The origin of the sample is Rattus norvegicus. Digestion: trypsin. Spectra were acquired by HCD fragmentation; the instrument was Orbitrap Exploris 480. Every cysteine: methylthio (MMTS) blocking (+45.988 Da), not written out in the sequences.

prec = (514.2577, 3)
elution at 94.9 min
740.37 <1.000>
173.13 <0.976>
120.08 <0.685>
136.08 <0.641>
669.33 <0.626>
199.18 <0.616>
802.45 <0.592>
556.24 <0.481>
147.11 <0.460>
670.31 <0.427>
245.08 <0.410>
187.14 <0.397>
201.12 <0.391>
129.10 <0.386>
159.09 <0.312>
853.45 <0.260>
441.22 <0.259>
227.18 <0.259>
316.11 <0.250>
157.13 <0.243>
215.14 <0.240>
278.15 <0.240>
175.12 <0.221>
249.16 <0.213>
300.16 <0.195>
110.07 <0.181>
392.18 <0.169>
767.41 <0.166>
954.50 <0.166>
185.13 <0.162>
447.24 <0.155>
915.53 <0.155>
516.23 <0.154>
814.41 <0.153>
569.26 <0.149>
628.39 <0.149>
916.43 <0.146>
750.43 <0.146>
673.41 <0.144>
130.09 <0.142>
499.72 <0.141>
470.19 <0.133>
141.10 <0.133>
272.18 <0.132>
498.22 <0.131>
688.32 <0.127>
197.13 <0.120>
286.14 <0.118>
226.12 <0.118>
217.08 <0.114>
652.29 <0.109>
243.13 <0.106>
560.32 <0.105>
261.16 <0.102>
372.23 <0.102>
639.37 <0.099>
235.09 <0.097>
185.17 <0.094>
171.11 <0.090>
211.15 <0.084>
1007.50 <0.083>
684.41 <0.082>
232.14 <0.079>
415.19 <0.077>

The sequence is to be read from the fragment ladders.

Neutral precursor mass: 1539.751 Da, from m/z 514.2577 at charge 3+.

y ions in order from the C-terminus, measured from water plus a proton (19.018):
y1 147.11: +128.09 = K
y2 278.15: +131.04 = M
y3 441.22: +163.07 = Y
y4 556.24: +115.02 = D
y5 669.33: +113.09 = L/I
y6 740.37: +71.04 = A
y7 853.45: +113.08 = L/I
y8 954.50: +101.05 = T
Delta (MH+ - last y): 586.26 = a stretch that the mass alone does not identify

Reading the b ions from the N-terminus, with a proton (1.007) as the start:
b2 201.12: +200.11 = perhaps L/I + S, or T + V (order unknown)
b? 516.23: +315.11 = perhaps E + W (order unknown)
b? 688.32: +172.09 = perhaps A + T (order unknown)

Between the cleavages of b 516.23 and y 954.50, by the precursor mass: 71.04 = A

Putting the steps together: (200.11 Da)(315.11 Da)ATLALDYMK. This is not a full sequence. Read L as L or I.

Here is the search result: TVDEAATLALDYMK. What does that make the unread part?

TV weighs 200.116, for the gap of 200.11.
DEA weighs 315.107, for the gap of 315.11.
Calculated mass 1539.749 Da; observed 1539.751 Da.

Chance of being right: 99%
Identified fragments:
| m/z | ion |
|---|---|
| 740.37 | y6 |
| 173.13 | a2 |
| 136.08 | Y immonium |
| 669.33 | y5 |
| 556.24 | y4 |
| 147.11 | y1 |
| 670.31 | b7-H2O |
| 245.08 | int(DE) |
| 187.14 | int(TL-CO) |
| 201.12 | b2 |
| 129.10 | y1-H2O |
| 853.45 | y7 |
| 441.22 | y3 |
| 316.11 | int(DEA) |
| 157.13 | int(LA-CO) |
| 215.14 | int(TL) |
| 278.15 | y2 |
| 300.16 | int(ALD) |
| 392.18 | int(LDY) |
| 954.50 | y8 |
| 185.13 | int(LA) |
| 516.23 | b5 |
| 569.26 | b6-H2O |
| 130.09 | y1-NH3 |
| 498.22 | b5-H2O |
| 688.32 | b7 |
| 197.13 | int(TL-H2O) |
| 217.08 | int(DE-CO) |
| 652.29 | y5-NH3 |